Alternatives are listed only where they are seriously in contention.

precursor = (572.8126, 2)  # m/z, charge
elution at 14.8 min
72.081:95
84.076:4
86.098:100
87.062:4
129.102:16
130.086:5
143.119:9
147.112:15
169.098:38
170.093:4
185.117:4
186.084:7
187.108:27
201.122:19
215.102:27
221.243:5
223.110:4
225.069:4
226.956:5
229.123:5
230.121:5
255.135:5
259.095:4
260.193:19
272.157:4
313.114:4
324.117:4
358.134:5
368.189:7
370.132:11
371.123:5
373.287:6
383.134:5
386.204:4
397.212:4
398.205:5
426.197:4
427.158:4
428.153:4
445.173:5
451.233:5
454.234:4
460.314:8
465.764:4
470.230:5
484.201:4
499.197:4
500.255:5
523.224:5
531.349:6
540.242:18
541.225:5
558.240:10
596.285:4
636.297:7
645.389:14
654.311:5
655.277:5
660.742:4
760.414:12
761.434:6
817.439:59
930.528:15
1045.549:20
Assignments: y1 (147.112); y2 (260.193); y3 (373.287); y4 (460.314); y5 (531.349); y6 (645.389); y7 (760.414); y8 (817.439); y9 (930.528); y9^2 (465.764); y10 (1045.549); b2 (215.102); y1-18 (129.102); y1-17 (130.086); a2 (187.108); internal NA (186.084); internal SI (201.122); internal ASI (272.157); internal GDNA (358.134); internal NASI (386.204); immonium V (72.081); immonium L/I (86.098)
Peptide candidates:
#1 VDLGDNASIIK | 0.99
Modified residues: none; Monoisotopic mass: 1143.6136 Da; Precursor mass error: -2.5 ppm; Bond coverage: 10 of 10; Source protein: LOW QUALITY PROTEIN: chromatin modification-related protein eaf-1 (LOC102655712, A0A7M7MPQ5); Residues: 1173-1183; Organism: Apis mellifera; Observed mass: 1143.611 Da

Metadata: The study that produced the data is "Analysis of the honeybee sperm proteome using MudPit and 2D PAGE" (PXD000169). Derived from Apis mellifera. The sample: material: sperm; time: adult male, 2-3 weeks after emergence; method: MudPIT, strong cation exchange then C18, Agilent QTOF. Cleavage enzyme: trypsin.